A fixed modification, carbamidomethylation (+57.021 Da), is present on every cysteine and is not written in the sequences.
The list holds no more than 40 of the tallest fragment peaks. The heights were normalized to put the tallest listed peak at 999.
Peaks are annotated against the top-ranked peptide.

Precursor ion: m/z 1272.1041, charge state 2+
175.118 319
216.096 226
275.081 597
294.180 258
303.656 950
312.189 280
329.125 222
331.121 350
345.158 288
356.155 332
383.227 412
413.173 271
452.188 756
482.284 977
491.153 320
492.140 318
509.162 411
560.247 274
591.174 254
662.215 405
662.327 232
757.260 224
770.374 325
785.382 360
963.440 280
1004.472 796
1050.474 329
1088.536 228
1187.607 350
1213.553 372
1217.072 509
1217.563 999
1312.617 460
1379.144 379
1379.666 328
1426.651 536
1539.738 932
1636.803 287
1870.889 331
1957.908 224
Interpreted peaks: 216.10 internal NT | 275.08 internal CN | 294.18 internal PLT-H2O | 312.19 internal PLT | 331.12 y3-H2O | 345.16 internal ALC | 383.23 internal PTIA | 452.19 b4 | 491.15 y4-H2O | 492.14 y4-NH3 | 509.16 y4 | 662.33 b6 | 770.37 b14^2 | 963.44 b9 | 1004.47 y9 | 1050.47 b10 | 1213.55 b11 | 1312.62 b12 | 1426.65 b13 | 1539.74 b14 | 1636.80 b15
Best match: ADHQPLTEASYVNLPTIALCNTD [0.90]
Elemental formula: C109H171N29O39S | Error: -2.9 ppm | Matched intensity: 52% | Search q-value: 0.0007 | Observed mass: 2542.194 Da | Specificity: one end was not made by the enzyme

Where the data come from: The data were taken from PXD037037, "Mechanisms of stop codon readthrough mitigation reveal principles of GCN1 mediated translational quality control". The study covers Caenorhabditis elegans and Homo sapiens. The peptides result from digestion with trypsin. Instrument: Q Exactive HF; fragmentation: HCD.